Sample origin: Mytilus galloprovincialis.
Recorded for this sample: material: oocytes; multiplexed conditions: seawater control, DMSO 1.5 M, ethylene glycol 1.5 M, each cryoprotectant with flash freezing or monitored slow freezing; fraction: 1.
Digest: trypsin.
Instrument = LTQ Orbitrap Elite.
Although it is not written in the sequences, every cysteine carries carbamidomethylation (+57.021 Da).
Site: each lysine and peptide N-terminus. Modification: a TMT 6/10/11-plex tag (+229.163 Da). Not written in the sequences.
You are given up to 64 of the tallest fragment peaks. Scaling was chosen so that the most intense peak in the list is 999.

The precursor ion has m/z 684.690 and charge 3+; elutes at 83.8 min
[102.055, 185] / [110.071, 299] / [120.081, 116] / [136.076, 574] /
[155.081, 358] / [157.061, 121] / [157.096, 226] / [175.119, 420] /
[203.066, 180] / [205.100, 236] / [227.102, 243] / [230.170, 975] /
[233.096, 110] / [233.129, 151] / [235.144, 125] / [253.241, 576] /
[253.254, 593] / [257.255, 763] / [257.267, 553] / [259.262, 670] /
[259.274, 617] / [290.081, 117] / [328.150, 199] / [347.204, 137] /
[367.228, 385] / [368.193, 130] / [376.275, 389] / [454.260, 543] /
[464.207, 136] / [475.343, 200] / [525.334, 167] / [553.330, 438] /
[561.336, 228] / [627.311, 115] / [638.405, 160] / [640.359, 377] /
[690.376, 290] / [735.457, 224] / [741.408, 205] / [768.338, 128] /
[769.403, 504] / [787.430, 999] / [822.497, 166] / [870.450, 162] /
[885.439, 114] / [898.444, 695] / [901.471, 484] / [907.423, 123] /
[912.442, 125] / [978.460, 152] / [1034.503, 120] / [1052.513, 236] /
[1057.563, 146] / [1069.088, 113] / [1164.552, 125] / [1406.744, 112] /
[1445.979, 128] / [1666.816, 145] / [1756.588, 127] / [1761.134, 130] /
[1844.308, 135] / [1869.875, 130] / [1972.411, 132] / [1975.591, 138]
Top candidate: HSVSEEPGVNPETIATR
Conf.: almost certain, 99%
Chemical formula: C84[13C]4H143N24[15N]O31; Intensity explained: 46%; Source protein: Protein phosphatase inhibitor 2 (MGAL_10B050903, A0A8B6HFA5); Location: 78-94; Organism: Mytilus galloprovincialis; Observed mass: 2051.048 Da; Stretches of unproven order: T13-I14, A15-T16
Marked peaks:
[102.055, 185] = E immonium / [110.071, 299] = H immonium / [120.081, 116] = n/a / [136.076, 574] = n/a /
[155.081, 358] = n/a / [157.061, 121] = n/a / [157.096, 226] = n/a / [175.119, 420] = y1 /
[203.066, 180] = n/a / [205.100, 236] = n/a / [227.102, 243] = n/a / [230.170, 975] = cleaved tag /
[233.096, 110] = n/a / [233.129, 151] = n/a / [235.144, 125] = n/a / [253.241, 576] = n/a /
[253.254, 593] = n/a / [257.255, 763] = n/a / [257.267, 553] = n/a / [259.262, 670] = n/a /
[259.274, 617] = n/a / [290.081, 117] = n/a / [328.150, 199] = internal PET / [347.204, 137] = y3 /
[367.228, 385] = b1 / [368.193, 130] = internal PGVN / [376.275, 389] = n/a / [454.260, 543] = b2 /
[464.207, 136] = n/a / [475.343, 200] = n/a / [525.334, 167] = a3 / [553.330, 438] = b3 /
[561.336, 228] = y5 / [627.311, 115] = n/a / [638.405, 160] = n/a / [640.359, 377] = b4 /
[690.376, 290] = y6 / [735.457, 224] = n/a / [741.408, 205] = a5 / [768.338, 128] = n/a /
[769.403, 504] = b5 / [787.430, 999] = y7 / [822.497, 166] = n/a / [870.450, 162] = a6 /
[885.439, 114] = n/a / [898.444, 695] = b6 / [901.471, 484] = y8 / [907.423, 123] = n/a /
[912.442, 125] = n/a / [978.460, 152] = n/a / [1034.503, 120] = b8-H2O / [1052.513, 236] = b8 /
[1057.563, 146] = y10 / [1069.088, 113] = n/a / [1164.552, 125] = n/a / [1406.744, 112] = n/a /
[1445.979, 128] = n/a / [1666.816, 145] = n/a / [1756.588, 127] = n/a / [1761.134, 130] = n/a /
[1844.308, 135] = n/a / [1869.875, 130] = n/a / [1972.411, 132] = n/a / [1975.591, 138] = n/a